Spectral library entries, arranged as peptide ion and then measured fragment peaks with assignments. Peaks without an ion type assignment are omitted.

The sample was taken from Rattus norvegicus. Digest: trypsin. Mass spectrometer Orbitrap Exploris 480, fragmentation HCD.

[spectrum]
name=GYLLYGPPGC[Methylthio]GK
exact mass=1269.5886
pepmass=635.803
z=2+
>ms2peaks
(129.103, 12) "y1-H2O"
(136.076, 100) "immonium Y"
(193.097, 31) "a2"
(221.093, 56) "b2"
(334.177, 67) "b3"
(507.206, 19) "y5"
(604.255, 53) "y6"
(661.276, 76) "y7"
(824.341, 86) "y8"
(937.430, 32) "y9"
How sure: 99%

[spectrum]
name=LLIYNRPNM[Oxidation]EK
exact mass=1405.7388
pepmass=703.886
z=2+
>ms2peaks
(129.102, 13) "y1-H2O"
(130.087, 9) "y1-NH3"
(147.113, 26) "y1"
(199.180, 61) "a2"
(227.176, 83) "b2"
(258.146, 8) "y2-H2O"
(340.260, 14) "b3"
(534.251, 16) "y8^2+"
(558.794, 20) "y9-CH4SO^2+"
(590.791, 57) "y9^2+"
(634.285, 7) "y5"
(647.331, 26) "y10^2+"
(671.879, 100) "precursor-CH4SO^2+"
(695.370, 16) "precursor-NH3^2+"
(773.469, 8) "b6"
(840.434, 6) "y7-CH4SO"
(904.423, 16) "y7"
(1049.489, 5) "y8-H2O"
(1067.494, 47) "y8"
(1116.584, 25) "y9-CH4SO"
(1163.558, 7) "y9-NH3"
(1180.577, 37) "y9"
How sure: 90%

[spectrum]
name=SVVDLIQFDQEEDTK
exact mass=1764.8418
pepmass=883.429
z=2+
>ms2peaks
(120.081, 32) "immonium F"
(129.102, 17) "y1-H2O"
(130.086, 9) "y1-NH3"
(147.113, 30) "y1"
(159.113, 45) "a2"
(187.108, 68) "b2"
(201.124, 9) "internal DL-CO"
(217.082, 27) "internal DT"
(229.118, 12) "internal DL"
(248.161, 10) "y2"
(286.176, 13) "b3"
(328.186, 21) "internal VDL"
(363.189, 9) "y3"
(383.193, 15) "b4-H2O"
(401.204, 55) "b4"
(492.233, 10) "y4"
(496.276, 28) "b5-H2O"
(514.290, 39) "b5"
(609.360, 9) "b6-H2O"
(621.279, 9) "y5"
(749.330, 18) "y6"
(864.356, 38) "y7"
(874.427, 10) "precursor-H2O^2+"
(874.915, 9) "precursor-NH3^2+"
(1011.428, 70) "y8"
(1121.469, 23) "y9-H2O"
(1122.463, 54) "y9-NH3"
(1139.483, 100) "y9"
(1252.570, 78) "y10"
(1365.651, 16) "y11"
(1480.679, 36) "y12"
How sure: 99%

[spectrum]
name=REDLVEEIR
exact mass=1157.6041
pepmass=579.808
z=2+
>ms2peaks
(157.110, 9) "y1-H2O"
(158.092, 9) "y1-NH3"
(175.119, 57) "y1"
(271.176, 9) "y2-NH3"
(286.153, 9) "b2"
(288.203, 100) "y2"
(401.177, 35) "b3"
(417.247, 13) "y3"
(571.298, 90) "precursor-NH3^2+"
(613.332, 10) "b5"
(714.374, 9) "a6"
(742.374, 26) "b6"
(758.441, 38) "y6"
(854.393, 9) "b7-NH3"
(871.416, 100) "b7"
(873.459, 14) "y7"
(984.496, 17) "b8"
(1002.517, 14) "y8"
How sure: 99%

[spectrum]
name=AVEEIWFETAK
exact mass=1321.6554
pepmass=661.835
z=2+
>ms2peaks
(120.081, 7) "immonium F"
(129.102, 7) "y1-H2O"
(130.086, 4) "y1-NH3"
(143.118, 100) "a2"
(147.113, 10) "y1"
(159.092, 13) "immonium W"
(171.113, 59) "b2"
(201.123, 8) "y2-NH3"
(213.086, 3) "internal ET-H2O"
(218.150, 6) "y2"
(229.118, 6) "internal VE"
(231.098, 6) "internal ET"
(241.083, 6) "internal EE-H2O"
(259.092, 22) "internal EE"
(277.120, 4) "internal FE"
(300.155, 17) "b3"
(306.161, 3) "internal WF-CO"
(319.197, 17) "y3"
(334.154, 3) "internal WF"
(354.165, 3) "internal EEI-H2O"
(372.177, 6) "internal EEI"
(378.166, 3) "internal FET"
(401.203, 5) "a4"
(429.197, 22) "b4"
(448.241, 19) "y4"
(463.199, 3) "internal WFE"
(595.308, 37) "y5"
(763.380, 4) "y6-H2O"
(781.387, 72) "y6"
(894.470, 35) "y7"
(1005.511, 8) "y8-H2O"
(1023.513, 30) "y8"
(1134.546, 9) "y9-H2O"
(1152.556, 52) "y9"
How sure: 99%